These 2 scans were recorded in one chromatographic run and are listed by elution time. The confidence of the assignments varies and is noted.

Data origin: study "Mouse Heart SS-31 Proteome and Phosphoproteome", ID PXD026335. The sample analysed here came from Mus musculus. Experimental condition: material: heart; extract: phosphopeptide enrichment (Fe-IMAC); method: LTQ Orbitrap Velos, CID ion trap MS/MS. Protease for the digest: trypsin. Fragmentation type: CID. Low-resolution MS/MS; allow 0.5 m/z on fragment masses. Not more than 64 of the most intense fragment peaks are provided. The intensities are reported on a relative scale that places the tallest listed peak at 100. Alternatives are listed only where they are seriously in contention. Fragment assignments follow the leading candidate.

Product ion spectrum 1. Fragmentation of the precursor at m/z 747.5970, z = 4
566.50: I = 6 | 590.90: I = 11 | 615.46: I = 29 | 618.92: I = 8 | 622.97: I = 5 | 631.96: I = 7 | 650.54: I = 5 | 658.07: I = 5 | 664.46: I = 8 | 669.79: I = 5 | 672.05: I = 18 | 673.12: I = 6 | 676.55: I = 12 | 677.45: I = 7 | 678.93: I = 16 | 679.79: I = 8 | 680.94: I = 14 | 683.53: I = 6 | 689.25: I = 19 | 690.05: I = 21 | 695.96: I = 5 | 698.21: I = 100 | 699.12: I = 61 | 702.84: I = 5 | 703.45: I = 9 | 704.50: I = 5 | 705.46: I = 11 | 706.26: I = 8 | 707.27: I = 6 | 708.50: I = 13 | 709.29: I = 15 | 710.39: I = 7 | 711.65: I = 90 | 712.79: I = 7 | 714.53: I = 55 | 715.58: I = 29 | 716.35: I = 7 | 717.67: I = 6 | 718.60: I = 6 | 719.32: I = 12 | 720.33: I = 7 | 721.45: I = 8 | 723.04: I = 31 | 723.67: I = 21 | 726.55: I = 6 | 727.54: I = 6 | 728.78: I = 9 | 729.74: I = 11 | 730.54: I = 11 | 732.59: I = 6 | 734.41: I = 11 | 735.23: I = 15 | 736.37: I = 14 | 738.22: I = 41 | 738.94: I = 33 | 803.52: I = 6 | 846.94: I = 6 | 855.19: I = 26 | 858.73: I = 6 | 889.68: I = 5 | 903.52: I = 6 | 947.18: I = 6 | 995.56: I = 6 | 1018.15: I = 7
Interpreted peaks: none made
Assignment: no confident match

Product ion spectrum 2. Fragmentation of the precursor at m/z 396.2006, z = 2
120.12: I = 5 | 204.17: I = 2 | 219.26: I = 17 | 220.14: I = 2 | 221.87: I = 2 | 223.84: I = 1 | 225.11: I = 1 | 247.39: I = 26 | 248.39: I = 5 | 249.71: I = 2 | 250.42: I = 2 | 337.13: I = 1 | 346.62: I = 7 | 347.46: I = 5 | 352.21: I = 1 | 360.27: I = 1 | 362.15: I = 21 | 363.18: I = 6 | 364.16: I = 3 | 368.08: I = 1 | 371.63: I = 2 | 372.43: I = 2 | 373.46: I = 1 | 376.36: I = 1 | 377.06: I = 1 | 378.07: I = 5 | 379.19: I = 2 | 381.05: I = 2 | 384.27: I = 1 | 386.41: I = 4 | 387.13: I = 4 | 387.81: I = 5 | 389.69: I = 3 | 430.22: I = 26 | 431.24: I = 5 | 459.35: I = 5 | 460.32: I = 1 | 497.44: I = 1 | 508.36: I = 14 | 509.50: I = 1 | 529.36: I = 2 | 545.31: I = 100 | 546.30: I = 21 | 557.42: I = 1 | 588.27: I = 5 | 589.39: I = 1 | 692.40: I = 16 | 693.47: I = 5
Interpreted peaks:
430.22 y4
545.31 y5
692.40 y6
247.39 b2
362.15 b3
459.35 b4
588.27 b5
219.26 a2
120.12 imm F
363.18 b3 13C
460.32 b4 13C
546.30 y5 13C
589.39 b5 13C
693.47 y6 13C
Assignment: VFDPEGK
P(correct): 75%
Could also be: something unlisted (prob. 25%)